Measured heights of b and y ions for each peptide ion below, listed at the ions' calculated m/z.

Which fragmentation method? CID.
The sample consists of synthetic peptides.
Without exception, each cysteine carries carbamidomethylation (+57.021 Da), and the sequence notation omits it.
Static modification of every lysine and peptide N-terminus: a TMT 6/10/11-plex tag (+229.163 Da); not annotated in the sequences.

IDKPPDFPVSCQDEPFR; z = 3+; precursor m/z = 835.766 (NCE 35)
- 322.187: 1 y2
- 343.254: 3 b1
- 408.273: 4 b3^2
- 419.240: 10 y3
- 456.800: 2 b4^2
- 458.281: 20 b2
- 548.283: 20 y4
- 562.839: 100 b6^2
- 636.374: 12 b7^2
- 663.310: 2 y5
- 684.900: 4 b8^2
- 691.314: 1 y11^2
- 734.434: 9 b9^2
- 748.827: 2 y12^2
- 777.950: 3 b10^2
- 791.368: 2 y6
- 797.354: 2 y13^2
- 815.539: 15 b3
- 845.880: 2 y14^2
- 857.966: 2 b11^2
- 951.399: 3 y7
- 979.508: 39 b13^2
- 1024.509: 16 y15^2
- 1038.431: 6 y8
- 1044.030: 7 b14^2
- 1082.023: 3 y16^2
- 1124.672: 6 b6
- 1137.499: 2 y9
- 1166.090: 3 b16^2
- 1234.552: 8 y10
- 1271.740: 3 b7
- 1381.620: 34 y11
- 1593.700: 1 y13
- 1690.753: 3 y14

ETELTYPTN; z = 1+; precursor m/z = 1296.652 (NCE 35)
- 460.260: 2 b2
- 589.303: 15 b3
- 702.387: 21 b4
- 803.435: 43 b5
- 938.447: 15 y8
- 966.498: 100 b6
- 1063.551: 3 b7
- 1164.599: 14 b8

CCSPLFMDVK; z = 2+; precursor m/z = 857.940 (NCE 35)
- 376.276: 39 y1
- 390.201: 11 b1
- 475.344: 100 y2
- 491.286: 2 y6^2
- 550.232: 11 b2
- 590.371: 16 y3
- 637.264: 30 b3
- 721.412: 18 y4
- 734.316: 5 b4
- 847.400: 9 b5
- 868.480: 11 y5
- 981.564: 5 y6
- 994.469: 18 b6
- 1078.617: 34 y7
- 1125.509: 9 b7
- 1165.649: 11 y8
- 1240.536: 86 b8
- 1325.679: 11 y9
- 1339.605: 16 b9

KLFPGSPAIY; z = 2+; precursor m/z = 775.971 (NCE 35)
- 295.165: 2 y2
- 463.255: 6 y4
- 501.331: 3 b5^2
- 544.847: 17 b6^2
- 587.428: 4 b1
- 593.373: 1 b7^2
- 628.892: 100 b8^2
- 685.434: 77 b9^2
- 700.512: 5 b2
- 704.361: 12 y7
- 847.581: 24 b3
- 851.430: 3 y8
- 1001.655: 2 b5
- 1088.687: 19 b6
- 1256.777: 3 b8

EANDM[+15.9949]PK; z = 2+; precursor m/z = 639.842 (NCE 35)
- 359.213: 11 b1
- 376.276: 12 y1
- 425.221: 2 y5^2
- 430.250: 5 b2
- 473.328: 19 y2
- 544.293: 9 b3
- 620.364: 44 y3
- 659.320: 100 b4
- 735.391: 3 y4
- 806.355: 8 b5
- 849.434: 3 y5
- 903.408: 3 b6
- 920.471: 6 y6